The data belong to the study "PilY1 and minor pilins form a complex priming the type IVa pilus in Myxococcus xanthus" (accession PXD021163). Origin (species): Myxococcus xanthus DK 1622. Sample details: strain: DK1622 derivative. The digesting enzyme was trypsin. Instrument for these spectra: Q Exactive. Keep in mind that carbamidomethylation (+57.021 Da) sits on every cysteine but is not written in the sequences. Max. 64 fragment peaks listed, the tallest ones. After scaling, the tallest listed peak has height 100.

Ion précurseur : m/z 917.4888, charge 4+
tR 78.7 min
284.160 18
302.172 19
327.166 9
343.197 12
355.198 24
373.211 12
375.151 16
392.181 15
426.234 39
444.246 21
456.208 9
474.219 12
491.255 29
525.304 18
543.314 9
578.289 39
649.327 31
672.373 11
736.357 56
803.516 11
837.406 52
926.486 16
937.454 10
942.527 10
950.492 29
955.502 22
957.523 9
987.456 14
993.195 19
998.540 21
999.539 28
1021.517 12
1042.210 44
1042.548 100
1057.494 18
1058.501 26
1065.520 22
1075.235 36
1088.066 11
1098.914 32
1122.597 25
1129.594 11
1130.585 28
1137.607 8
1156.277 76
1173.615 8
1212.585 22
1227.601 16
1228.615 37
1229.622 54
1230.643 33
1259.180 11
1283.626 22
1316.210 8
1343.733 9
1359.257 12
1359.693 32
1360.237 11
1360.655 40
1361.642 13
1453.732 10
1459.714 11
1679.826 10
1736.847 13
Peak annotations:
b3-H2O	284.16
b3	302.17
VTAA internal	343.20
b4-H2O	355.20
b4	373.21
b5-H2O	426.23
b5	444.25
y5	491.26
b6-H2O	525.30
b6	543.31
y6	578.29
y7	649.33
b7-H2O	672.37
y8	736.36
y9	837.41
y28³⁺	926.49
y19²⁺	937.45
y10	950.49
y29³⁺	955.50
y30³⁺	993.20
y31³⁺	1042.21
y31³⁺ isotope	1042.55
y11	1065.52
y32³⁺	1075.24
y33³⁺	1098.91
y34³⁺	1122.60
y35³⁺	1156.28
y12	1212.59
y13	1283.63
y15	1453.73
y17	1679.83
y18	1736.85
Candidates:
- TVTAAVFLSPGRPSLKPAHGPEGIAFDLTSASSTGAR, 0.99
Molecular formula: C162H260N46O51
Monoisotopic mass: 3665.9166 Da
Precursor mass error: +2.6 ppm
Explained intensity: 61%
Bond coverage: 21 of 36
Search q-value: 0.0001
Protein's organism: Myxococcus xanthus
Residues whose order the peaks leave open: T1-V2, P10-A18, P21-E22, G23-I24, S33-R37
Further peaks fit a co-eluting peptide: STGEVMGLANDYASAFAK [z=2] - b4 375.15, b5 474.22, y10 1057.49, y12 1227.60